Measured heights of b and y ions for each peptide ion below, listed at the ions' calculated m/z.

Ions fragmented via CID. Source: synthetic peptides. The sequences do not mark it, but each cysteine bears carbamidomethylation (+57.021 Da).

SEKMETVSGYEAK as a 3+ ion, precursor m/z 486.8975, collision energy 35
217.0819 3 b2
218.1499 5 y2
327.6583 34 y6 2+
345.1768 2 b3
347.1925 2 y3
353.6574 7 b6 2+
377.1925 11 y7 2+
403.1917 36 b7 2+
427.7163 2 y8 2+
446.7077 22 b8 2+
475.2184 20 b9 2+
510.2558 11 y4
556.7501 1 b10 2+
567.2773 33 y5
605.2599 5 b5
621.8054 11 y11 2+
654.3093 100 y6
656.7899 6 b12 2+
706.3076 22 b6
753.3777 4 y7
805.3760 18 b7

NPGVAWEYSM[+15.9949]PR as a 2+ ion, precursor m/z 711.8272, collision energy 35
212.1030 3 b2
269.1244 10 b3
272.1717 24 y2
368.1928 18 b4
419.2071 19 y3
439.2299 23 b5
492.7158 2 y7 2+
506.2391 23 y4
528.2344 2 y8 2+
606.2793 6 y10 2+
625.3093 11 b6
654.8057 100 y11 2+
669.3025 42 y5
754.3519 20 b7
798.3451 47 y6
917.4152 10 b8
984.4244 79 y7
1004.4472 12 b9
1055.4615 92 y8
1151.4827 18 b10
1154.5299 9 y9
1211.5514 6 y10

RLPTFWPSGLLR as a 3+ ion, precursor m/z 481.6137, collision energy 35
270.1924 2 b2
288.2030 1 y2
321.7003 96 y6 2+
401.2871 100 y3
414.7400 14 y7 2+
449.7503 13 b7 2+
458.3085 6 y4
468.2929 4 b4
493.2664 4 b8 2+
545.3406 11 y5
578.3191 1 b10 2+
615.3613 51 b5
634.8611 1 b11 2+
642.3933 68 y6
643.8664 22 y11 2+
801.4406 52 b6
828.4727 2 y7

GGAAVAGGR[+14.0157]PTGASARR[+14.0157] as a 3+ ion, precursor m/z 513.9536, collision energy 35
186.0873 5 b3
189.1346 4 y1
257.1244 13 b4
356.1928 6 b5
415.2356 2 y8 2+
427.2299 4 b6
500.2939 1 y9 2+
503.3049 1 y4
528.8047 3 y10 2+
541.2729 1 b8
557.3154 35 y11 2+
592.8340 100 y12 2+
642.3682 42 y13 2+
676.3631 5 b16 2+
677.8867 5 y14 2+
829.4639 1 y8

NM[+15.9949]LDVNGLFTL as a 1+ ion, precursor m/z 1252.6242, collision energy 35
380.2180 5 y3
490.1966 7 b4
493.3021 3 y4
589.2650 18 b5
664.3665 23 y6
703.3079 40 b6
760.3294 15 b7
763.4349 10 y7
873.4135 26 b8
991.5459 11 y9
1020.4819 87 b9
1121.5295 100 b10

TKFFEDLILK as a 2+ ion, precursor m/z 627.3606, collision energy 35
230.1499 16 b2
260.1969 3 y2
373.2809 2 y3
377.2183 13 b3
486.3650 10 y4
524.2867 4 b4
576.8368 8 y9 2+
601.3920 8 y5
653.3293 3 b5
730.4345 9 y6
768.3563 9 b6
877.5029 41 y7
881.4404 3 b7
994.5244 8 b8
1024.5714 100 y8
1107.6085 7 b9

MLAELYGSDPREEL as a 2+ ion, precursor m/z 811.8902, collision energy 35
245.1318 2 b2
316.1689 3 b3
445.2115 9 b4
533.2460 1 y9 2+
546.2882 4 y4
558.2956 21 b5
643.3409 100 y5
654.3093 4 y11 2+
681.8215 7 b12 2+
689.8279 13 y12 2+
721.3589 41 b6
746.3428 48 b13 2+
758.3679 23 y6
778.3804 18 b7
845.4000 21 y7
865.4124 16 b8
902.4214 75 y8
980.4393 61 b9
1065.4847 61 y9
1178.5688 15 y10
1233.5933 4 b11
1307.6113 7 y11
1362.6359 3 b12
1378.6486 5 y12

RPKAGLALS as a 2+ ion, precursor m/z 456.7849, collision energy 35
219.1339 11 y2
254.1611 36 b2
290.1711 1 y3
312.2030 4 b6 2+
347.7216 17 b7 2+
382.2561 18 b3
404.2636 100 b8 2+
510.3147 3 b5
623.3987 20 b6
659.4086 11 y7
694.4359 38 b7
756.4614 4 y8
807.5200 4 b8

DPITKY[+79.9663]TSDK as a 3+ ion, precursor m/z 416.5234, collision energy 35
147.1128 6 y1
175.0895 8 y3 2+
213.0870 14 b2
225.6134 3 y4 2+
262.1397 3 y2
278.1605 1 b5 2+
326.1711 12 b3
347.1282 2 y5 2+
349.1718 9 y3
399.6753 43 b6 2+
411.1757 5 y6 2+
427.2187 3 b4
450.2195 7 y4
461.6995 76 y7 2+
493.7152 4 b8 2+
518.2416 100 y8 2+
551.2286 8 b9 2+
555.3137 2 b5
566.7679 14 y9 2+
693.2491 4 y5
821.3441 1 y6

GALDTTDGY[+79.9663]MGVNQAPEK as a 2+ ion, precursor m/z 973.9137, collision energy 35
357.1768 6 b4
373.2082 84 y3
444.2453 41 y4
458.2245 12 b5
487.2422 6 y9 2+
559.2722 8 b6
572.3038 21 y5
608.7570 4 y10 2+
637.2678 5 y11 2+
674.2991 26 b7
686.3468 86 y6
694.7812 4 y12 2+
731.3206 9 b8
745.3051 5 y13 2+
785.4152 23 y7
795.8289 22 y14 2+
842.4366 80 y8
853.3424 23 y15 2+
909.8844 80 y16 2+
945.4030 25 y17 2+
1105.3907 37 b10
1162.4122 10 b11
1216.5068 18 y10
1261.4806 49 b12
1273.5283 100 y11
1375.5236 18 b13
1388.5552 67 y12
1489.6029 40 y13
1503.5822 31 b14
1574.6193 67 b15
1590.6505 14 y14
1671.6720 8 b16
1705.6775 3 y15
1800.7146 9 b17

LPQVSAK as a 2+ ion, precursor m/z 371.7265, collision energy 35
147.1128 2 y1
211.1441 8 b2
218.1499 1 y2
266.6581 3 y5 2+
305.1819 3 y3
315.1845 100 y6 2+
339.2027 1 b3
404.2504 7 y4
438.2711 2 b4
532.3090 27 y5
596.3402 2 b6
629.3617 33 y6